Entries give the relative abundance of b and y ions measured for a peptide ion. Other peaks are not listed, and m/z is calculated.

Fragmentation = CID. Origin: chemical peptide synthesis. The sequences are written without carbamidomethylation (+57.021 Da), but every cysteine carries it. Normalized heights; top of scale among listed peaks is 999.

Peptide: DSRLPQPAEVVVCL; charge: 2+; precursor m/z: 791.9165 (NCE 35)
292.133 : 289 "y2"
359.167 : 68 "b3"
391.201 : 145 "y3"
433.230 : 61 "b8++"
472.251 : 117 "b4"
490.269 : 72 "y4"
547.285 : 121 "b10++"
569.304 : 37 "b5"
589.338 : 128 "y5"
596.820 : 186 "b11++"
646.354 : 303 "b12++"
690.887 : 39 "y12++"
697.363 : 509 "b6"
718.380 : 113 "y6"
726.369 : 999 "b13++"
734.403 : 235 "y13++"
794.416 : 2 "b7"
865.453 : 77 "b8"
886.470 : 394 "y8"
994.495 : 197 "b9"
1014.529 : 25 "y9"
1093.564 : 272 "b10"
1111.582 : 138 "y10"
1192.632 : 407 "b11"
1224.666 : 38 "y11"
1291.700 : 556 "b12"
1380.767 : 2 "y12"
1451.731 : 3 "b13"
1467.799 : 1 "y13"

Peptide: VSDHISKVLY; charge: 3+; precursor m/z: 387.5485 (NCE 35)
182.081 : 64 "y1"
187.108 : 32 "b2"
220.100 : 8 "b4++"
276.642 : 21 "b5++"
295.165 : 28 "y2"
302.135 : 4 "b3"
305.184 : 3 "y5++"
320.158 : 4 "b6++"
361.726 : 53 "y6++"
394.234 : 6 "y3"
430.255 : 62 "y7++"
433.740 : 17 "b8++"
439.194 : 45 "b4"
487.769 : 298 "y8++"
490.282 : 62 "b9++"
522.329 : 79 "y4"
531.285 : 999 "y9++"
552.278 : 6 "b5"
609.361 : 61 "y5"
639.310 : 1 "b6"
722.445 : 14 "y6"
767.405 : 11 "b7"
866.473 : 2 "b8"

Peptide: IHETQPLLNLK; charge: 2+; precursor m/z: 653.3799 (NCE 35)
251.150 : 456 "b2"
260.197 : 24 "y2"
305.153 : 1 "b5++"
349.234 : 2 "y6++"
353.680 : 9 "b6++"
374.240 : 92 "y3"
380.193 : 280 "b3"
410.222 : 9 "b7++"
413.263 : 2 "y7++"
466.764 : 14 "b8++"
481.241 : 66 "b4"
487.324 : 68 "y4"
523.785 : 16 "b9++"
528.308 : 3 "y9++"
580.327 : 43 "b10++"
596.838 : 870 "y10++"
600.408 : 30 "y5"
609.299 : 331 "b5"
697.461 : 573 "y6"
706.352 : 10 "b6"
819.436 : 57 "b7"
825.519 : 72 "y7"
926.567 : 451 "y8"
932.520 : 100 "b8"
1046.563 : 52 "b9"
1055.609 : 999 "y9"
1159.647 : 52 "b10"
1192.668 : 6 "y10"

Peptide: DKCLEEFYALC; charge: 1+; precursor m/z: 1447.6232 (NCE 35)
404.160 : 24 "b3"
517.244 : 57 "b4"
526.233 : 7 "y4"
646.286 : 206 "b5"
673.301 : 32 "y5"
775.329 : 276 "b6"
802.344 : 35 "y6"
922.398 : 403 "b7"
931.387 : 37 "y7"
1044.471 : 32 "y8"
1085.461 : 542 "b8"
1156.498 : 819 "b9"
1204.501 : 72 "y9"
1269.582 : 999 "b10"
1332.596 : 80 "y10"

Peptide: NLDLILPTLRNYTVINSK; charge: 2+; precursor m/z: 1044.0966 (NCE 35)
343.161 : 107 "b3"
348.188 : 68 "y3"
456.245 : 154 "b4"
461.272 : 155 "y4"
560.340 : 79 "y5"
569.329 : 102 "b5"
575.353 : 32 "b10++"
604.343 : 44 "y10++"
632.375 : 19 "b11++"
661.388 : 77 "y6"
682.413 : 150 "b6"
703.394 : 122 "y12++"
759.936 : 198 "y13++"
764.430 : 48 "b13++"
779.466 : 30 "b7"
816.478 : 85 "y14++"
824.451 : 61 "y7"
873.020 : 734 "y15++"
880.514 : 40 "b8"
927.528 : 51 "b16++"
930.533 : 269 "y16++"
938.494 : 112 "y8"
971.044 : 176 "b17++"
987.075 : 201 "y17++"
993.598 : 75 "b9"
1094.595 : 104 "y9"
1149.699 : 52 "b10"
1207.679 : 62 "y10"
1263.742 : 54 "b11"
1308.727 : 38 "y11"
1405.780 : 999 "y12"
1426.805 : 106 "b12"
1518.864 : 341 "y13"
1527.853 : 120 "b13"
1626.921 : 257 "b14"
1631.948 : 109 "y14"
1740.005 : 216 "b15"
1745.032 : 23 "y15"
1854.048 : 67 "b16"
1941.080 : 38 "b17"

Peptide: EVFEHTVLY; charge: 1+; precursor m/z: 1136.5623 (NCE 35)
376.187 : 4 "b3"
394.234 : 4 "y3"
495.281 : 5 "y4"
505.229 : 8 "b4"
632.340 : 65 "y5"
642.288 : 125 "b5"
743.336 : 274 "b6"
761.383 : 20 "y6"
842.404 : 565 "b7"
908.451 : 33 "y7"
955.488 : 999 "b8"
1007.520 : 10 "y8"

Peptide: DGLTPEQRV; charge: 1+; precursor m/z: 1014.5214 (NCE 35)
286.140 : 1 "b3"
387.187 : 1 "b4"
402.246 : 53 "y3"
484.240 : 1 "b5"
531.289 : 1 "y4"
613.283 : 1 "b6"
628.341 : 21 "y5"
729.389 : 8 "y6"
741.341 : 2 "b7"
842.473 : 7 "y7"
897.442 : 33 "b8"
899.495 : 999 "y8"

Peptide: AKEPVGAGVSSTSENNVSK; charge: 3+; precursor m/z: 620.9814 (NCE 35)
200.139 : 116 "b2"
224.132 : 5 "y4++"
234.145 : 245 "y2"
263.155 : 5 "b5++"
281.153 : 2 "y5++"
291.666 : 7 "b6++"
327.184 : 25 "b7++"
329.182 : 170 "b3"
333.213 : 55 "y3"
355.695 : 41 "b8++"
389.190 : 123 "y7++"
405.229 : 270 "b9++"
439.714 : 360 "y8++"
447.256 : 115 "y4"
448.745 : 507 "b10++"
483.230 : 324 "y9++"
492.261 : 338 "b11++"
525.303 : 400 "b5"
526.746 : 345 "y10++"
542.785 : 615 "b12++"
561.299 : 280 "y5"
576.281 : 183 "y11++"
582.325 : 100 "b6"
586.301 : 385 "b13++"
604.791 : 466 "y12++"
640.310 : 55 "y13++"
650.823 : 200 "b14++"
653.362 : 326 "b7"
668.821 : 365 "y14++"
690.342 : 572 "y6"
707.844 : 82 "b15++"
710.383 : 264 "b8"
718.355 : 19 "y15++"
764.866 : 85 "b16++"
766.881 : 333 "y16++"
777.374 : 999 "y7"
809.452 : 506 "b9"
814.400 : 363 "b17++"
831.402 : 359 "y17++"
857.916 : 230 "b18++"
878.421 : 577 "y8"
895.450 : 43 "y18++"
896.484 : 236 "b10"
965.453 : 630 "y9"
983.516 : 153 "b11"
1052.485 : 460 "y10"
1084.563 : 29 "b12"
1151.554 : 10 "y11"
1171.595 : 2 "b13"
1208.575 : 7 "y12"
1336.634 : 2 "y14"

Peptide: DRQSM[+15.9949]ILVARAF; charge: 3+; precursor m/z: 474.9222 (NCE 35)
136.571 : 2 "b2++"
166.086 : 43 "y1"
197.116 : 1 "y3++"
232.634 : 1 "y4++"
237.123 : 10 "y2"
244.117 : 11 "b4++"
272.135 : 9 "b2"
282.169 : 93 "y5++"
317.634 : 32 "b5++"
338.711 : 65 "y6++"
374.176 : 269 "b6++"
393.224 : 62 "y3"
395.253 : 33 "y7++"
430.718 : 920 "b7++"
464.262 : 351 "y4"
480.253 : 132 "b8++"
487.226 : 6 "b4"
512.286 : 6 "y9++"
515.771 : 84 "b9++"
563.330 : 999 "y5"
576.316 : 5 "y10++"
593.822 : 64 "b10++"
629.340 : 83 "b11++"
634.261 : 97 "b5"
654.366 : 8 "y11++"
676.414 : 105 "y6"
747.345 : 290 "b6"
789.498 : 19 "y7"
860.429 : 73 "b7"
959.498 : 1 "b8"

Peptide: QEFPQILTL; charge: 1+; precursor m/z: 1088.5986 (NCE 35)
346.234 : 1 "y3"
405.177 : 44 "b3"
459.318 : 15 "y4"
502.230 : 67 "b4"
587.376 : 10 "y5"
630.288 : 65 "b5"
684.429 : 999 "y6"
743.372 : 436 "b6"
831.497 : 481 "y7"
856.456 : 939 "b7"
957.504 : 566 "b8"
960.540 : 8 "y8"

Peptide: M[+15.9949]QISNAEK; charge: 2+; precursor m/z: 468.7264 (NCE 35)
147.113 : 85 "y1"
231.121 : 108 "y4++"
276.101 : 443 "b2"
276.155 : 443 "y2"
331.179 : 36 "y6++"
347.193 : 132 "y3"
389.185 : 459 "b3"
395.209 : 46 "y7++"
461.235 : 143 "y4"
476.217 : 33 "b4"
548.267 : 999 "y5"
590.260 : 32 "b5"
661.297 : 942 "b6"
661.352 : 942 "y6"
789.410 : 93 "y7"
790.340 : 94 "b7"

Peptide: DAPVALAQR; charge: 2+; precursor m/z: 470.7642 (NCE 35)
175.119 : 14 "y1"
187.071 : 17 "b2"
244.153 : 5 "y4++"
284.124 : 12 "b3"
303.178 : 37 "y2"
329.206 : 2 "y6++"
374.215 : 91 "y3"
377.732 : 999 "y7++"
383.193 : 41 "b4"
413.251 : 5 "y8++"
454.230 : 56 "b5"
487.299 : 71 "y4"
558.336 : 76 "y5"
567.314 : 72 "b6"
638.351 : 31 "b7"
657.404 : 19 "y6"
754.457 : 55 "y7"
766.409 : 20 "b8"
825.494 : 1 "y8"

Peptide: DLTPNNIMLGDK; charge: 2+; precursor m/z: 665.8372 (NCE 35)
229.118 : 76 "b2"
262.140 : 8 "y2"
319.161 : 50 "y3"
330.166 : 233 "b3"
395.710 : 1 "y7++"
427.219 : 2 "b4"
432.245 : 54 "y4"
452.731 : 4 "y8++"
501.258 : 725 "y9++"
541.262 : 9 "b5"
551.782 : 832 "y10++"
563.286 : 70 "y5"
608.324 : 21 "y11++"
655.305 : 10 "b6"
676.370 : 26 "y6"
768.389 : 33 "b7"
790.413 : 17 "y7"
899.429 : 25 "b8"
904.456 : 17 "y8"
1001.508 : 999 "y9"
1012.513 : 45 "b9"
1069.535 : 9 "b10"
1102.556 : 119 "y10"
1184.562 : 17 "b11"